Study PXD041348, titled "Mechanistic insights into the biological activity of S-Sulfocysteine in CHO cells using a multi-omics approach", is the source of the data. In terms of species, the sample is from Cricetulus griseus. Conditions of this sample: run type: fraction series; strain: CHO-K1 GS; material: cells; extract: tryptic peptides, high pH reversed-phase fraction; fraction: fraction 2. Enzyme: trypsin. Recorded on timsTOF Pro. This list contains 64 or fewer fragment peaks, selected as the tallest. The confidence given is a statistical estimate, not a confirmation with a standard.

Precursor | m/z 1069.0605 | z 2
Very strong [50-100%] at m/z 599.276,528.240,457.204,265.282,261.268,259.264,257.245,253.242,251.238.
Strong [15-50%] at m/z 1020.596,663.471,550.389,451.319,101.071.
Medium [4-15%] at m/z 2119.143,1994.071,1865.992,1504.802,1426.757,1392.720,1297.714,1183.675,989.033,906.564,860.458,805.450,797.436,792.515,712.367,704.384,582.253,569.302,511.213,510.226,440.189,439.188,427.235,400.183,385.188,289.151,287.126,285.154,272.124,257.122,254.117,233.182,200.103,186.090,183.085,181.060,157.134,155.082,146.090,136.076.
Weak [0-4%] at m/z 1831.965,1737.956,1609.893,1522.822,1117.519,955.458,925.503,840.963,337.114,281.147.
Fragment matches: 451.32 y1 +K(tmtpro); 550.39 y2 +V; 663.47 y3 +L; 792.52 y4 +E; 906.56 y5 +N; 1020.60 y6 +N; 1183.68 y7 +Y; 1297.71 y8 +N; 1609.89 y11 +ALQ; 805.45 y11 2+; 840.96 y12 2+ +A; 1737.96 y13 +G; 1865.99 y14 +Q; 1994.07 y15 +Q; 272.12 b2 +(ac)-TQ; 400.18 b3 +Q; 457.20 b4 +G; 528.24 b5 +A; 599.28 b6 +A; 712.37 b7 +L; 1117.52 b10 +QNY; 704.38 y9-H2O 2+; 860.46 y13-H2O 2+; 989.03 y15-NH3 2+; 254.12 b2-H2O; 439.19 b4-H2O; 510.23 b5-H2O; 511.21 b5-NH3; 582.25 b6-NH3; 200.10 int. GAA; 257.12 int. QQ; 101.07 Imm-Q; 136.08 Imm-Y
Best candidate: (ac)-TQQGAALQNYNNELVK(tmtpro) (0.99)
Calculated monoisotopic mass: 2136.1136 Da
Intensity explained: 45%
Backbone bonds with an ion: 15 of 15
Precursor neutral mass: 2136.106 Da
Order taken from the database: none